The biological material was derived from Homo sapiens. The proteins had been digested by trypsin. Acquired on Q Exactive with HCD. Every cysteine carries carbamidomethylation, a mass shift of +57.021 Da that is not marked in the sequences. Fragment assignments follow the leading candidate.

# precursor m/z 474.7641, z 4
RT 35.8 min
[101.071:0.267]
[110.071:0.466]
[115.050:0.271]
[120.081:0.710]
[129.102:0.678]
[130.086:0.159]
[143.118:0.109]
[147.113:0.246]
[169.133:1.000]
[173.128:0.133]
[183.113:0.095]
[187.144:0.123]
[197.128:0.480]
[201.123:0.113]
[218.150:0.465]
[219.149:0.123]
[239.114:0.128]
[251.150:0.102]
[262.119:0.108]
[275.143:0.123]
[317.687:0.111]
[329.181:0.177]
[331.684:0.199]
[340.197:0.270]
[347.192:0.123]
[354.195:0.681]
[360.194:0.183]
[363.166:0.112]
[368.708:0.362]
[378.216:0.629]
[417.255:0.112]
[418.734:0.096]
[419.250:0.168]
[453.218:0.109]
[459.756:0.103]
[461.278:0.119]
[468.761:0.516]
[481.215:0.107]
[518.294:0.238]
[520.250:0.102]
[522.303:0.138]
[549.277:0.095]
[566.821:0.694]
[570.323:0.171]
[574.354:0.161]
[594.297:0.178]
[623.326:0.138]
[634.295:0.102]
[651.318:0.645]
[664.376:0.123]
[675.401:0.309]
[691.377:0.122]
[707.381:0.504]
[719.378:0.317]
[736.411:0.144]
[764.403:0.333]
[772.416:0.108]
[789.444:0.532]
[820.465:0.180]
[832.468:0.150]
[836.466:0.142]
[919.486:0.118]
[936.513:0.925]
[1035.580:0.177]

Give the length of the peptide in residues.
Length: 18 residues.

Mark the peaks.
| m/z | ion |
|---|---|
| 147.113 | y1 +K |
| 218.150 | y2 +A |
| 347.192 | y3 +E |
| 574.354 | y5 +VK |
| 675.401 | y6 +T |
| 789.444 | y7 +N |
| 936.513 | y8 +F |
| 468.761 | y8++ |
| 1035.580 | y9 +V |
| 518.294 | y9++ |
| 566.821 | y10++ +P |
| 378.216 | y10+++ |
| 115.050 | b2 +GG |
| 481.215 | b5 +QTH |
| 594.297 | b6 +L |
| 651.318 | b7 +G |
| 764.403 | b8 +L |
| 129.102 | y1-H2O |
| 130.086 | y1-NH3 |
| 201.123 | y2-NH3 |
| 329.181 | y3-H2O |
| 772.416 | y7-NH3 |
| 919.486 | y8-NH3 |
| 459.756 | y8-H2O++ |
| 634.295 | b7-NH3 |
| 453.218 | a5 |
| 623.326 | a7 |
| 736.411 | a8 |
| 169.133 | int PV-CO |
| 197.128 | int PV |
| 239.114 | int TH |
| 251.150 | int HL |
| 262.119 | int FN |
| 363.166 | int FNT |
| 101.071 | Q immonium |
| 110.071 | H immonium |
| 120.081 | F immonium |

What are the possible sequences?
GGQTHLGLPVFNTVKEAK
Reliability: 99%